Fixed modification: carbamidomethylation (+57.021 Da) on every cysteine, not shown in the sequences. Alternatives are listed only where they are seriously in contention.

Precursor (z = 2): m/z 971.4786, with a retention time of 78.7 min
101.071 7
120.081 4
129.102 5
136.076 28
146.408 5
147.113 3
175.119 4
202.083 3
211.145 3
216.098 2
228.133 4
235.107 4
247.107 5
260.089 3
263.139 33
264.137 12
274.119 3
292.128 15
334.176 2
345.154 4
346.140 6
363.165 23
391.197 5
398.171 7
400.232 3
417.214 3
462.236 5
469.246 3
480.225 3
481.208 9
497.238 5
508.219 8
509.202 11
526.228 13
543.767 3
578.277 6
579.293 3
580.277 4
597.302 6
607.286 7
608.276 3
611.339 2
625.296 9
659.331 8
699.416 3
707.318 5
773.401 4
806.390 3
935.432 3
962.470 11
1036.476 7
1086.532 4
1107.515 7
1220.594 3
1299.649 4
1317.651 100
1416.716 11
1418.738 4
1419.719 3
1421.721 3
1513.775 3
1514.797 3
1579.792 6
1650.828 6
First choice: QYAYVPLATEVESQSEK
Confidence: 99%
PTMs: none | Molecular formula: C86H132N20O31 | Calculated mass: 1940.9367 Da | Matched intensity: 80% | Bond coverage: 12 of 16 | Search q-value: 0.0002
Fragment annotation:
ion	m/z
y12	1317.651
int YV	263.139
immonium Y	136.076
b3	363.165
b2	292.128
b4	526.228
a2	264.137
prec-H2O^2	962.470
y13	1416.716
b4-NH3	509.202
b5	625.296
y12^2	659.331
b4-H2O	508.219
b5-H2O	607.286
int YAY	398.171
y9	1036.476
a1	101.071
y10	1107.515
b3-NH3	346.140
a5	597.302
y15	1650.828
y5	578.277
y1-H2O	129.102
y6	707.318
int YAYV	497.238
int YA	235.107
b3-H2O	345.154
y12-H2O	1299.649
y1	147.113
y8	935.432
y7	806.390
y11	1220.594
b5-NH3	608.276
int PL	211.145
b2-H2O	274.119
int PLATEV	611.339
int AYV	334.176
int SQ	216.098

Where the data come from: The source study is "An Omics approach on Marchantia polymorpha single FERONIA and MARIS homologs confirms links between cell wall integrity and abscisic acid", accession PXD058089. Origin (species): Marchantia polymorpha. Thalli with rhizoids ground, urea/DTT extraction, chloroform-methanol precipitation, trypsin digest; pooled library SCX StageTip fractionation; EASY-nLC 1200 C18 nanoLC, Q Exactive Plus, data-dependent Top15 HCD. Recorded for this sample: run type: fraction series; material: thallus with rhizoids; pooled conditions: Tak-1, Tak-2, Mpfer-1, Mpmri-1; extract: strong cation exchange fractionation; fraction: SCX fraction 5. Proteins were cut into peptides with trypsin. Fragmentation: HCD; instrument: Q Exactive Plus.